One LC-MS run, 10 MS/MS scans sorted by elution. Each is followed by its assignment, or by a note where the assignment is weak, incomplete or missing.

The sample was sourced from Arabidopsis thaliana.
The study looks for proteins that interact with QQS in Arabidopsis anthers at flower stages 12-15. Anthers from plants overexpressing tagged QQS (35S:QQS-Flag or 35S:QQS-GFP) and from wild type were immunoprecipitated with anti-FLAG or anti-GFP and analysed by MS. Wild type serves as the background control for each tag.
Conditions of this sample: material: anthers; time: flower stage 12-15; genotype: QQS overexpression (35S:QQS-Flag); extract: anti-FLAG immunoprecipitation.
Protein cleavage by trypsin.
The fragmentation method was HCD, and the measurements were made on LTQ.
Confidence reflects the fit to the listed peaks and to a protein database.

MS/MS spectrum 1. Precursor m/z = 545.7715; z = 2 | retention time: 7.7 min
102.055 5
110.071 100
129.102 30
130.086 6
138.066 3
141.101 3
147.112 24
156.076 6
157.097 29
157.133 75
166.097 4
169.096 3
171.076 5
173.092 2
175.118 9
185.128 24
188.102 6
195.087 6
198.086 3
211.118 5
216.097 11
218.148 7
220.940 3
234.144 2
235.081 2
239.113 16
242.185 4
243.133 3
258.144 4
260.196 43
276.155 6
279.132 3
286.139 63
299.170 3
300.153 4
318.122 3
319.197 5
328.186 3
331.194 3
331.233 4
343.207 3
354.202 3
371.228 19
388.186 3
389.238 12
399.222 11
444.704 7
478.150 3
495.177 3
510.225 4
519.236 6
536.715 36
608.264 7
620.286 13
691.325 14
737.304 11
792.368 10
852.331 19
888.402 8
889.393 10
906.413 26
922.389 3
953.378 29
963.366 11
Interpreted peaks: imm. E = 102.055, y1-H2O = 129.102, y1-NH3 = 130.086, y1 = 147.112, a2 = 157.133, b2 = 185.128, y2-H2O = 258.144, y2 = 276.155, b3 = 299.170, y8-H2O++ = 444.704, y4 = 519.236, y5 = 620.286, y6 = 691.325, y7 = 792.368, y8-H2O = 888.402, y8-NH3 = 889.393, y8 = 906.413
Leading candidate: AINTATNEEK (high)

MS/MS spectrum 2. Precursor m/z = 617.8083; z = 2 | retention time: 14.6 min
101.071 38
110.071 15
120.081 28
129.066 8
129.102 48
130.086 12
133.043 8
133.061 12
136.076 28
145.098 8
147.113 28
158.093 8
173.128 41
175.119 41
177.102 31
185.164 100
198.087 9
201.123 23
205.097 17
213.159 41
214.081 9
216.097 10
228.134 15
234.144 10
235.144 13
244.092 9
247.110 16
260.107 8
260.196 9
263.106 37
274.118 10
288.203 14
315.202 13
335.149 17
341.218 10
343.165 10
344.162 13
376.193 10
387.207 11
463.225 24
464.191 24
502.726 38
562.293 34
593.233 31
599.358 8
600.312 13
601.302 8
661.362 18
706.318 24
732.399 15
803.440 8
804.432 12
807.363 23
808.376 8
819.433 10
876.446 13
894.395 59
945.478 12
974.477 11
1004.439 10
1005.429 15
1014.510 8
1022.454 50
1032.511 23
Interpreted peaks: imm. Q = 101.071, imm. C(cam) = 133.043, y1-NH3 = 158.093, y1 = 175.119, a2 = 185.164, b2 = 213.159, y2 = 335.149, b3 = 341.218, y3 = 464.191, y8-H2O++ = 502.726, y4 = 593.233, y5 = 706.318, y6 = 807.363, y7 = 894.395, y8-H2O = 1004.439, y8-NH3 = 1005.429, y8 = 1022.454
Leading candidate: IVQSTLEEC[Carbamidomethyl]R (high)

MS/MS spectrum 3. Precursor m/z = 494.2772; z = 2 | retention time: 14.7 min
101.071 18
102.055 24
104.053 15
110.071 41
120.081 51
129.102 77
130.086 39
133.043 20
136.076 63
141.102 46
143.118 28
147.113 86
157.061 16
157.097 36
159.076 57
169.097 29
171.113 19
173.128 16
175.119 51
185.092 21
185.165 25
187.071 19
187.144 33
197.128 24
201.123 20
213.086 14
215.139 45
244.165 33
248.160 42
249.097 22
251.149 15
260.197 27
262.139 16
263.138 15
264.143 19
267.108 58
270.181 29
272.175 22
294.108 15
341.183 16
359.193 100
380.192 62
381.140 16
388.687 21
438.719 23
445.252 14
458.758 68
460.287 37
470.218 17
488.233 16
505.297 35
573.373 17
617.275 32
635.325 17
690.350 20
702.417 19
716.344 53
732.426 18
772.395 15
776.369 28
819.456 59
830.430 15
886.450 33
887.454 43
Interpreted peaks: y1-H2O = 129.102, y1-NH3 = 130.086, a2 = 141.102, y1 = 147.113, b2 = 169.097, y2 = 260.197, y9++ = 458.758, y5 = 505.297, y7 = 732.426, y8 = 819.456
Leading candidate: APSNLGSTLK (high)
Another precursor seems to contribute: VGIVEEPDK [z=2] - b2 = 157.097, y2 = 262.139, b3 = 270.181, y3 = 359.193, y4 = 488.233, y5 = 617.275, y6 = 716.344, y8 = 886.450

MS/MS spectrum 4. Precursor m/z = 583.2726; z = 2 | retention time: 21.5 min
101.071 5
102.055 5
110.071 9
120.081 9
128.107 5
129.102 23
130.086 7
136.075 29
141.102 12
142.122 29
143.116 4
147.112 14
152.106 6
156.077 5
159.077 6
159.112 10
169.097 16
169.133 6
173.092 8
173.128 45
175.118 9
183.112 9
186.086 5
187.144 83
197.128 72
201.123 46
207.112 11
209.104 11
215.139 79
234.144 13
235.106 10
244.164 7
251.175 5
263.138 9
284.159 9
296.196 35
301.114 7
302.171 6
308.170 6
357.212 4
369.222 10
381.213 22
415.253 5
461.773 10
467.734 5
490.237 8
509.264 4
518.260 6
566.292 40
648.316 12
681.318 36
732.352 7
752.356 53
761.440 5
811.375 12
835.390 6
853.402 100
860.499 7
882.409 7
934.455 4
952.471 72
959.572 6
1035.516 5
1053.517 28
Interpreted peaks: imm. Y = 136.075, a2 = 159.077, y1 = 175.118, y9++ = 490.237, y6 = 648.316, y7 = 811.375, y8 = 882.409
Leading candidate: DAPAYGADVMR (fairly high)
Another precursor seems to contribute: ITVTADGQFSK [z=2] - y1 = 147.112, b2 = 215.139, y2 = 234.144, y3 = 381.213, b4 = 415.253, y5 = 566.292, y6 = 681.318, y7 = 752.356, y8 = 853.402, y9 = 952.471, y10 = 1053.517

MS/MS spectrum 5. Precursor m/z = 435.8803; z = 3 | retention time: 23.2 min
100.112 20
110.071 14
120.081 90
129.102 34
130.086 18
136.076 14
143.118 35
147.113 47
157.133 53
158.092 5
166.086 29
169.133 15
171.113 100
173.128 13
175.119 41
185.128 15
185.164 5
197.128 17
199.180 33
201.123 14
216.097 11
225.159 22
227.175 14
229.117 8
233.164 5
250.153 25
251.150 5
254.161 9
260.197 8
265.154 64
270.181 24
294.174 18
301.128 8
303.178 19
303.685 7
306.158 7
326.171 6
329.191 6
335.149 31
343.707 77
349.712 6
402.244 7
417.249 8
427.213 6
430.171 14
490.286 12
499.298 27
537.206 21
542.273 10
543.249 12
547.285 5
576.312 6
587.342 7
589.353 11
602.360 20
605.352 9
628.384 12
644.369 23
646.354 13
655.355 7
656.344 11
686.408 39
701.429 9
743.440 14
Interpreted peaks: imm. H = 110.071, imm. Y = 136.076, y1-NH3 = 158.092, y1 = 175.119, b2 = 301.128, y2 = 335.149, b3 = 430.171, y4 = 537.206, b4 = 543.249, b5 = 656.344
Leading candidate: YHELLLSDC[Carbamidomethyl]R (fairly high)

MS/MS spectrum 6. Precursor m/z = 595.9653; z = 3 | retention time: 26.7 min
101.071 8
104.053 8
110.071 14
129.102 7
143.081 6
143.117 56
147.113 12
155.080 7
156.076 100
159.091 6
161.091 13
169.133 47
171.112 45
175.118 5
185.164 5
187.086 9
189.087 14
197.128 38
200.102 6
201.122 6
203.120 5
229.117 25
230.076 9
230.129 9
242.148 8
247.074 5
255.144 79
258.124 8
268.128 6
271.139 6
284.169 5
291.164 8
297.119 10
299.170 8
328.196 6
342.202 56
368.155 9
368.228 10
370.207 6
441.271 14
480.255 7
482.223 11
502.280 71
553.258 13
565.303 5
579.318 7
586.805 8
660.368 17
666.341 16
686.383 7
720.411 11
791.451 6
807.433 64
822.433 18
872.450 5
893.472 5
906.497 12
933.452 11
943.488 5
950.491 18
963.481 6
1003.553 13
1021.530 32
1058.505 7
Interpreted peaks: a1 = 101.071, imm. M = 104.053, imm. H = 110.071, y1-H2O = 129.102, y1 = 147.113, b2 = 200.102, y2 = 284.169, b4-NH3 = 297.119, b5-NH3 = 368.155, y7-H2O++ = 370.207, b6-H2O = 480.255, b7-H2O = 579.318, y6 = 686.383, y8 = 872.450, y9 = 943.488, y10 = 1058.505
Leading candidate: QAGGAIVMDADATSTLHK (fairly high)
Another precursor seems to contribute: AVAGAGVLAGYDK [z=2] - b2 = 171.112, b3 = 242.148, b4 = 299.170, y4 = 482.223, y5 = 553.258, y6 = 666.341, y8 = 822.433, y9 = 893.472, y10 = 950.491, y11 = 1021.530

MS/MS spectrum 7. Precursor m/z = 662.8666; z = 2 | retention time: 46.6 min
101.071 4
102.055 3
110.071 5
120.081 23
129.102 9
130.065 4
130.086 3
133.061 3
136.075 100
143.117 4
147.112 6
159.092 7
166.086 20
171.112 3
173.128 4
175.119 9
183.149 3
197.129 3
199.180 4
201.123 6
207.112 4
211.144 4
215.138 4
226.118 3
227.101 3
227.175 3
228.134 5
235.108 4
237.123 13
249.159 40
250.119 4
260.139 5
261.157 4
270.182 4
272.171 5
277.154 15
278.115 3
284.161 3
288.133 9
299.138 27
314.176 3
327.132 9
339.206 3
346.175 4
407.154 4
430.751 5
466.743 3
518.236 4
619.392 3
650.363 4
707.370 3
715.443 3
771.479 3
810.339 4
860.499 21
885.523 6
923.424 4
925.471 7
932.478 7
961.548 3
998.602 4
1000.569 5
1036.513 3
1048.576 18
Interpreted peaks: y1-H2O = 129.102, y1-NH3 = 130.086, imm. Y = 136.075, y1 = 147.112, int. IGG = 228.134, y3 = 261.157, int. VVA = 270.182, a2 = 299.138, b2 = 327.132, y9 = 771.479, y10 = 885.523, y11 = 998.602
Leading candidate: YYLNGVVAAIGGK (medium); else YLSTPLFQSIR (very low)
Another sequence also explains some of the peaks.

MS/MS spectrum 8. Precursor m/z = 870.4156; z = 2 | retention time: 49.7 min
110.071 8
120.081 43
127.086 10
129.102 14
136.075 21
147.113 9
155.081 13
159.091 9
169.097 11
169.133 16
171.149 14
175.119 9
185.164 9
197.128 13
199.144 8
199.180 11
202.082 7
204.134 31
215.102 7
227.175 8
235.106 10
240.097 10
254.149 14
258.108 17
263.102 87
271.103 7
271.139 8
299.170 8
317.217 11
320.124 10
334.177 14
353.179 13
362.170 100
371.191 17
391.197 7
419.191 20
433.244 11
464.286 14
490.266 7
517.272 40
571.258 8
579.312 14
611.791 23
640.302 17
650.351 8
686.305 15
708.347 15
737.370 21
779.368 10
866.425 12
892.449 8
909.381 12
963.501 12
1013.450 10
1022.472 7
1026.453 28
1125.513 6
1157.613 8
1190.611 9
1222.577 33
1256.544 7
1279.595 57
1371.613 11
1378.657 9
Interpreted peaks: imm. F = 120.081, int. GP-CO = 127.086, y1-H2O = 129.102, y1 = 147.113, int. GP = 155.081, int. PV-CO = 169.133, int. VV-CO = 171.149, int. PV = 197.128, int. VV = 199.144, y2 = 204.134, int. DV = 215.102, a2 = 235.106, int. VGP = 254.149, b2 = 263.102, y3 = 317.217, a3 = 334.177, b3 = 362.170, int. DVVG = 371.191, y4 = 464.286, y5 = 579.312, y11++ = 611.791, y12++ = 640.302, y6 = 650.351, y8 = 866.425, y9 = 1026.453, y10 = 1125.513, y11 = 1222.577, y12 = 1279.595, y13 = 1378.657
Leading candidate: FDVVGPVC[Carbamidomethyl]ESADFLGK (high)

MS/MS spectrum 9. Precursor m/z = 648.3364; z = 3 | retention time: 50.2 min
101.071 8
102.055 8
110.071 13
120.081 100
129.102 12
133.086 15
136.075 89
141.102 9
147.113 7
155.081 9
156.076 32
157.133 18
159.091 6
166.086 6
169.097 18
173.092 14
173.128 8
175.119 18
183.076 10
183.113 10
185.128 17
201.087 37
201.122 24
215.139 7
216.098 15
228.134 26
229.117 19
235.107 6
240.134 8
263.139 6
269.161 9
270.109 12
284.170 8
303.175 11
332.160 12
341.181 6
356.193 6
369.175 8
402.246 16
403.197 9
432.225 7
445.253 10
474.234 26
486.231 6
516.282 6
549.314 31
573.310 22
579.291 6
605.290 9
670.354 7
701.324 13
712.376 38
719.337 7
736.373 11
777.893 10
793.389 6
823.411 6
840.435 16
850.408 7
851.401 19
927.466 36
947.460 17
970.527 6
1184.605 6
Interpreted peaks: imm. Q = 101.071, imm. F = 120.081, imm. Y = 136.075, int. AP-CO = 141.102, int. AT-H2O = 155.081, a2 = 157.133, int. AP = 169.097, int. AT = 173.092, int. SI-CO = 173.128, y1 = 175.119, int. SI-H2O = 183.113, b2 = 185.128, int. SI = 201.122, int. SQ = 216.098, int. VQ = 228.134, int. AY = 235.107, int. APA = 240.134, y2 = 303.175, int. PAY = 332.160, y3 = 402.246, int. APAY = 403.197, b5 = 516.282, y4 = 549.314, b7-H2O = 670.354, y5 = 712.376, y6-NH3 = 823.411, y6 = 840.435, y7 = 927.466, y10 = 1184.605
Leading candidate: LAPAYATAGSISQYFVQR (high)

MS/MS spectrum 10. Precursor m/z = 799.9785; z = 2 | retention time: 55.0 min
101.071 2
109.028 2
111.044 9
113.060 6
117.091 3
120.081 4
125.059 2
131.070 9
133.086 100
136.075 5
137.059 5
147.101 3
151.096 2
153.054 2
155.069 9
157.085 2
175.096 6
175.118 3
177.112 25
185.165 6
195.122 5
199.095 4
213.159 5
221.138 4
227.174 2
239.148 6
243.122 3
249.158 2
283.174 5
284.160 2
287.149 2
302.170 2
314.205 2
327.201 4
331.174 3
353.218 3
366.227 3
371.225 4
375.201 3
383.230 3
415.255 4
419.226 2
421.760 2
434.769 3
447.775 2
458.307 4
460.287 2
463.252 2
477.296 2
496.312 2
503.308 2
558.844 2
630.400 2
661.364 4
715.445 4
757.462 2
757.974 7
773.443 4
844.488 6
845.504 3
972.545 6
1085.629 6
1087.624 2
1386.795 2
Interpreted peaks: imm. Q = 101.071, y1 = 175.118, a2 = 185.165, b2 = 213.159, b3 = 314.205, b4-H2O = 383.230, y4 = 458.307, b5-H2O = 496.312, y7 = 773.443, y8 = 844.488, y9 = 972.545, y10 = 1085.629, y13 = 1386.795
Leading candidate: IVTSLLQASLDGLLR (fairly high)